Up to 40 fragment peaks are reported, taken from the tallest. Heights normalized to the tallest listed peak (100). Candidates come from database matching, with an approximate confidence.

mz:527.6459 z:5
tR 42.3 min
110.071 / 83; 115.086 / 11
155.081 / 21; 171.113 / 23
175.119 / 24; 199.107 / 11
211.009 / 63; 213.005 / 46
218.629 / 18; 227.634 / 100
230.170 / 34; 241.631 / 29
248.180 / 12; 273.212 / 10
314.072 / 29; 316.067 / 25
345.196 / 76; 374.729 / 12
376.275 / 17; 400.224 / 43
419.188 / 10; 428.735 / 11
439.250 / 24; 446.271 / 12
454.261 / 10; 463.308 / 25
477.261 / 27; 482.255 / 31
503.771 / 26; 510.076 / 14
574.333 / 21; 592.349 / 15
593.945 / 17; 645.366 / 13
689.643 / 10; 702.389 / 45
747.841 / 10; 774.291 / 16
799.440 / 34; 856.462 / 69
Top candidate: [TMT6plex]-N[Deamidated]HSGNDERDEEDEERESK[TMT6plex] - very strong, 99%
Modified residues: a TMT 6/10/11-plex tag on the N-terminus, deamidation on N1 and a TMT 6/10/11-plex tag on K18 | Molecular formula: C98[13C]8H166N30[15N]2O46 | Error: +3.3 ppm | Intensity explained: 37% | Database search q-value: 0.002 | Protein match: PHD finger protein 6 (PHF6, Q8IWS0) | Neutral mass: 2633.193 Da | Residues the ladder does not order: S3-D6, E7-R8, E10-D12
Fragment annotation: imm. H 110.071, tag ion 230.170, b2(2+) 241.631, b1 345.196, y4(2+) 374.729, y1 376.275, b9(3+) 419.188, y5(2+) 439.250, a2 454.261, y2 463.308, b2 482.255, y6(2+) 503.771, y3 592.349, y12(3+) 593.945, y10(2+) 747.841

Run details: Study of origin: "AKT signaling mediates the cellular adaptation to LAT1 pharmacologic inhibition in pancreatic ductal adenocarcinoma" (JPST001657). The sample was sourced from Homo sapiens. Sample conditions: strain: MIA PaCa-2; material: cells. Proteins were digested with trypsin. The experiment used Q Exactive as its mass spectrometer.